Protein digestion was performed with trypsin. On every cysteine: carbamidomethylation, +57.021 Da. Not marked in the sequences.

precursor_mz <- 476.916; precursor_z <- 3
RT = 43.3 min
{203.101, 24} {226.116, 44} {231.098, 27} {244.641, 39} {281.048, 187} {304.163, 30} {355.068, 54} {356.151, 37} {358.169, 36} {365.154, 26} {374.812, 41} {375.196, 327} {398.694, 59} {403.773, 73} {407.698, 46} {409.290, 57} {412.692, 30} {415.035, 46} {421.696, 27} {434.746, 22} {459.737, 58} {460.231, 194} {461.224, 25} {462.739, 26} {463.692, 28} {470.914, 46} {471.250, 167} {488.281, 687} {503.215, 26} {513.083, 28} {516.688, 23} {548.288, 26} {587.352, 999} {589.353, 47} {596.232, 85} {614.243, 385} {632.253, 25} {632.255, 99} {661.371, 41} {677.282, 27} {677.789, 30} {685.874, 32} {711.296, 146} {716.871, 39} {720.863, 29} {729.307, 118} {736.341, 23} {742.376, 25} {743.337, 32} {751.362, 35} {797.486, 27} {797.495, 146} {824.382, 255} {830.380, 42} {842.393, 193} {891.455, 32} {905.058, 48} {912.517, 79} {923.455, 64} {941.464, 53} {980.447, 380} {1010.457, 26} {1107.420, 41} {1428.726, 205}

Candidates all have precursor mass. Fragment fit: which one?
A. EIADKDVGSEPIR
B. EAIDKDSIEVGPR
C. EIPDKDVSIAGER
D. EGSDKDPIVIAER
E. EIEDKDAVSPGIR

Pick D, EGSDKDPIVIAER.

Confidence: 99%
Ion assignments: 244.641 (y4²⁺) | 304.163 (y2) | 356.151 (b7-H2O²⁺) | 358.169 (y3-NH3) | 365.154 (b7²⁺) | 375.196 (y3) | 412.692 (b8-H2O²⁺) | 421.696 (b8²⁺) | 470.914 (precursor-H2O³⁺) | 471.250 (y4-NH3) | 488.281 (y4) | 587.352 (y5) | 614.243 (b6-H2O) | 632.253 (b6) | 711.296 (b7-H2O) | 729.307 (b7) | 797.486 (y7) | 824.382 (b8-H2O) | 842.393 (b8) | 912.517 (y8) | 923.455 (b9-H2O) | 941.464 (b9) | 1428.726 (precursor)